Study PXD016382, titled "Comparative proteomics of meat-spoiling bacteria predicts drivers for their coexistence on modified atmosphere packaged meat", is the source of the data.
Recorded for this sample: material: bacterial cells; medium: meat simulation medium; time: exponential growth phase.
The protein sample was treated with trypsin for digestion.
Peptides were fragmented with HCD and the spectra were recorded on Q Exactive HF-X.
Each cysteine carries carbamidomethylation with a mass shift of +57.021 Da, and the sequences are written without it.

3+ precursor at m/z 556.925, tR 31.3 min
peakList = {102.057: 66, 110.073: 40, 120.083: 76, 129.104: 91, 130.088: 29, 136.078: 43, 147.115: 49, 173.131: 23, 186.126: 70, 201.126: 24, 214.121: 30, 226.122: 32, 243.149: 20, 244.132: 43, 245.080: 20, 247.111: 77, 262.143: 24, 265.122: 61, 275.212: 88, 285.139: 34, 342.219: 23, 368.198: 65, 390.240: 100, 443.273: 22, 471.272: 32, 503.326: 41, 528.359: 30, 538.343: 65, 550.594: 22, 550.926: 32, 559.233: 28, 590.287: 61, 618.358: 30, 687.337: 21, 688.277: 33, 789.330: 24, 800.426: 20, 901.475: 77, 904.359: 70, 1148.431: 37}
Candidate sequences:
#1 EYFHETDEDIN[Deamidated]KK | probable
Explained intensity: 58%
Cleavages seen: 5 of 12
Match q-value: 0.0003
Identified fragments:
* 102.057 = a1
* 110.073 = immonium H
* 120.083 = immonium F
* 129.104 = y1-18
* 130.088 = y1-17
* 136.078 = immonium Y
* 147.115 = y1
* 244.132 = int N[Deamidated]K
* 245.080 = int DE
* 265.122 = a2
* 275.212 = y2
* 285.139 = int FH
* 390.240 = y3
* 503.326 = y4
* 550.926 = prec-18^3
* 559.233 = b4-18
* 618.358 = y5
* 688.277 = b5-18
* 789.330 = b6-18
* 904.359 = b7-18
* 1148.431 = b9-18